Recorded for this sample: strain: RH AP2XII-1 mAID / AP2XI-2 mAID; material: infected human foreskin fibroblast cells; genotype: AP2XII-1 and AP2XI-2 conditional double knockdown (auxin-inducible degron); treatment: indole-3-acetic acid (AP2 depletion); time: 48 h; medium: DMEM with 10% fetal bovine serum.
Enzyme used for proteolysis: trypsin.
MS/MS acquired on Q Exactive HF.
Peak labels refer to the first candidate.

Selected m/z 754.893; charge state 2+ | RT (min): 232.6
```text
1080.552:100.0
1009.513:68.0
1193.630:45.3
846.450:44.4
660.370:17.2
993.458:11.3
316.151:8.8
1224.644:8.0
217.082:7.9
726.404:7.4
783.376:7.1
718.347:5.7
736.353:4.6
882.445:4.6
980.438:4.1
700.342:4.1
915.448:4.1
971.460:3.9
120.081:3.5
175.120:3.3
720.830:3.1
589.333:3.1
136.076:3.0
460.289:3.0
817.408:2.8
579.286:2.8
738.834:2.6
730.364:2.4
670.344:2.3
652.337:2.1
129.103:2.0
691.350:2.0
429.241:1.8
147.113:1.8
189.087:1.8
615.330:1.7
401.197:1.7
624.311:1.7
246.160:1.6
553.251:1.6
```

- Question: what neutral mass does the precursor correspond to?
  1507.771 Da; that is (m/z − 1.00728) times 2.

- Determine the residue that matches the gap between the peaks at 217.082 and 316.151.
  The step is 99.069; valine (V) has residue mass 99.068 and matches it.

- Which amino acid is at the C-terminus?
  Arginine, i.e. R.

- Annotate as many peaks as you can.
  {"136.076": "Y immonium", "175.120": "y1+", "189.087": "a2+", "217.082": "b2+", "246.160": "y2+", "316.151": "b3+", "460.289": "y4+", "589.333": "y5+", "660.370": "y6+", "846.450": "y7+", "1009.513": "y8+", "1080.552": "y9+", "1193.630": "y10+"}

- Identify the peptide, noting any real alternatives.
  1) SEVIAYWAETLAR (confidence 0.99)

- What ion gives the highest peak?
  The identity of the m/z 1080.552 peak is y9+: the last 9 residues (AYWAETLAR), charge 1+.

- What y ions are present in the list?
  y1, y2, y4, y5, y6, y7, y8, y9 and y10.

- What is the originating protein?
  AP2 domain transcription factor AP2XII-4 (BN1205_004090, B6KH14, Toxoplasma gondii), residues 502 to 514.

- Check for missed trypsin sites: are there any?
  Missed cleavages: none.